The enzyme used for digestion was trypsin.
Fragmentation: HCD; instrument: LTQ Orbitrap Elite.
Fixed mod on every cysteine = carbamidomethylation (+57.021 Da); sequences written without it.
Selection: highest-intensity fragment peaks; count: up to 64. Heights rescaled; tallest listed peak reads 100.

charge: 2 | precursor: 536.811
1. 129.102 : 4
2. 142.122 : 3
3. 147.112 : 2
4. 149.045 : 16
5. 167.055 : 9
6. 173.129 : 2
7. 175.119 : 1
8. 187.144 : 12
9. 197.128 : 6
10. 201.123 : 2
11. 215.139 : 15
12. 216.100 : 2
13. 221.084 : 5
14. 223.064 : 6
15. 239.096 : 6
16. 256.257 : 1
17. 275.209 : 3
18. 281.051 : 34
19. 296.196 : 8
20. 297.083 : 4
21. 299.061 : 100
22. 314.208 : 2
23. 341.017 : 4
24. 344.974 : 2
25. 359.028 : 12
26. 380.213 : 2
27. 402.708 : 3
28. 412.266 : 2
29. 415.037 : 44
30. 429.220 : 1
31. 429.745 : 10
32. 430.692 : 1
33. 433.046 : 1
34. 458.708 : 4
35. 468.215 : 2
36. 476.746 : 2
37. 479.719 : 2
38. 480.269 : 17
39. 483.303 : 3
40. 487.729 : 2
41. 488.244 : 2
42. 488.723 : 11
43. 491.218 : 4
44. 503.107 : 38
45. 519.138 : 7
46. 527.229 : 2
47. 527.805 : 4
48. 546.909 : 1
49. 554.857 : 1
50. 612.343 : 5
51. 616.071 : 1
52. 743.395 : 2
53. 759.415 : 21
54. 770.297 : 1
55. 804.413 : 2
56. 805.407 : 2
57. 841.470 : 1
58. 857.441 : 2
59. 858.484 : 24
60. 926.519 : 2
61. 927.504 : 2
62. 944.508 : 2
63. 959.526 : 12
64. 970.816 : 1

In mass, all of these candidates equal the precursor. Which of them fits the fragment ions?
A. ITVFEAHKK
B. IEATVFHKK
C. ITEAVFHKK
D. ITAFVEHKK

A

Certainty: confident, 99%
Ions assigned: y1-H2O (129.102), y1 (147.112), a2 (187.144), b2-H2O (197.128), b2 (215.139), y2 (275.209), b3-H2O (296.196), b3 (314.208), y6^2 (380.213), y3 (412.266), y7^2 (429.745), y8^2 (480.269), y4 (483.303), parent-H2O^2 (527.805), y5 (612.343), y6 (759.415), y7-NH3 (841.470), y7 (858.484), b8 (926.519), y8 (959.526)